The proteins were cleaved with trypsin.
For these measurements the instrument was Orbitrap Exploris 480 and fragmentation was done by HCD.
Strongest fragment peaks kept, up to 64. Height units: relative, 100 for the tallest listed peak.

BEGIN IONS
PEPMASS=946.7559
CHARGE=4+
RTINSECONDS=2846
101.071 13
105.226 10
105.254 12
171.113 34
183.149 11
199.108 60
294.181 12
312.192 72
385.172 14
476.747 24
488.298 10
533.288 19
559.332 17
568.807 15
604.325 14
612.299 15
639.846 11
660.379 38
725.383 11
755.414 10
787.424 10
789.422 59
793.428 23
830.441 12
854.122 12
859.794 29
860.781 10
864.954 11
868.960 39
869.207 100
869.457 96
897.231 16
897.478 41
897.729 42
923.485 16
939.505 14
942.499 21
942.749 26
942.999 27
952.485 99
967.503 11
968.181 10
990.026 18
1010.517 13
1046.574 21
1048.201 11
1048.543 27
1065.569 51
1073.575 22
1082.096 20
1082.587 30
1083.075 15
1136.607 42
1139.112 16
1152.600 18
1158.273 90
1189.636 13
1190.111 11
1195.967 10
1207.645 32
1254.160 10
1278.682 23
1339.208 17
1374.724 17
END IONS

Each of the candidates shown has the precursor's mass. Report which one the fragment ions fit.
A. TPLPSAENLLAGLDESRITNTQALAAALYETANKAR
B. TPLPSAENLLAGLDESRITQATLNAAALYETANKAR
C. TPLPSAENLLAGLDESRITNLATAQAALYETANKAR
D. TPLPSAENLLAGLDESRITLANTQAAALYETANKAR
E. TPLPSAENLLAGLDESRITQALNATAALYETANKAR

Answer: D

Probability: 99%
Peak labels: y33++++ iso1 (869.207); y8+ (952.485); y33++++ iso2 (869.457); y33+++ (1158.273); b3+ (312.192); b2+ (199.108); y7+ (789.422); y9+ (1065.569); y10+ (1136.607); y34++++ iso2 (897.729); y34++++ iso1 (897.478); y33++++ (868.960); y6+ (660.379); a2+ (171.113); y11+ (1207.645); precursor-NH3++++ iso2 (942.999); y9-NH3+ (1048.543); precursor-NH3++++ iso1 (942.749); y8++ (476.747); y12+ (1278.682); b21-NH3++ (1073.575); precursor-NH3++++ (942.499); b20++ (1046.574); b21++ (1082.096); y9++ (533.288); b19++ (990.026); y26++ (1374.724); y5+ (559.332); y25++ (1339.208); b22++ (1139.112); y34++++ (897.231); b9+ (923.485); y10++ (568.807); internal-PSAENL (612.299); b18++ (939.505); y11++ (604.325); internal-PSAE (385.172); imm Q (101.071); b23++ (1189.636); b3-H2O+ (294.181); y12++ (639.846); y34+++ (1195.967); y4+ (488.298)